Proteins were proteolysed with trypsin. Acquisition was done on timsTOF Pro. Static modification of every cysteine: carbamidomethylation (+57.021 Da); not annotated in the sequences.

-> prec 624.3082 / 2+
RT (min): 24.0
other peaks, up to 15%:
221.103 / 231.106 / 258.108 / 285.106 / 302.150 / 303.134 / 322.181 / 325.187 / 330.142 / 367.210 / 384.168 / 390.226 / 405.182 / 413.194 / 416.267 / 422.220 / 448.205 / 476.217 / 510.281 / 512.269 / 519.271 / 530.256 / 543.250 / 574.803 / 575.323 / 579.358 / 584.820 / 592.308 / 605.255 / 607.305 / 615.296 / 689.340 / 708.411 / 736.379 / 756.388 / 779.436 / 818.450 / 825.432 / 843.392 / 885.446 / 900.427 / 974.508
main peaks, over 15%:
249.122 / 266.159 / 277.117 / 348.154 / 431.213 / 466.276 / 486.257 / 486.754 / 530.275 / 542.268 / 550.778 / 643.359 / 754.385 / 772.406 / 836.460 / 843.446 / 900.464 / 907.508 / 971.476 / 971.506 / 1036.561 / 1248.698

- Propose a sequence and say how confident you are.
  #1 FEAGAEIVM[+15.9949]HK | very strong

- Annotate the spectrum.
  971.506 is y(9), 249.122 is a(2), 900.464 is y(8), 643.359 is y(5), 277.117 is b(2), 907.508 is y(9)-CH4SO, 530.275 is y(4), 772.406 is y(6), 431.213 is y(3), 348.154 is b(3), 843.446 is y(7), 550.778 is y(10)++, 542.268 is y(10)-NH3++, 486.257 is y(9)++, 754.385 is y(6)-H2O, 466.276 is y(4)-CH4SO, 422.220 is y(7)++, 258.108 is internal EAG, 367.210 is y(3)-CH4SO, 405.182 is b(4), 605.255 is b(6), 615.296 is p-H2O++, 330.142 is b(3)-H2O, 390.226 is y(7)-CH4SO++, 708.411 is y(6)-CH4SO, 592.308 is p-CH4SO++, 825.432 is y(7)-H2O, 322.181 is y(5)++, 384.168 is internal VM[+15.9949]H, 476.217 is b(5), 512.269 is y(4)-H2O

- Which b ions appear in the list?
  b2, b3, b4, b5 and b6.

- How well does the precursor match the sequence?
  Error +0.2 ppm vs. calculated m/z 624.3081.

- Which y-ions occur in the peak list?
  y3, y4, y5, y6, y7, y8, y9 and y10.

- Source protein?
  DUF4136 domain-containing protein (CCNA_00124, A0A0H3C597), residues 155 to 165.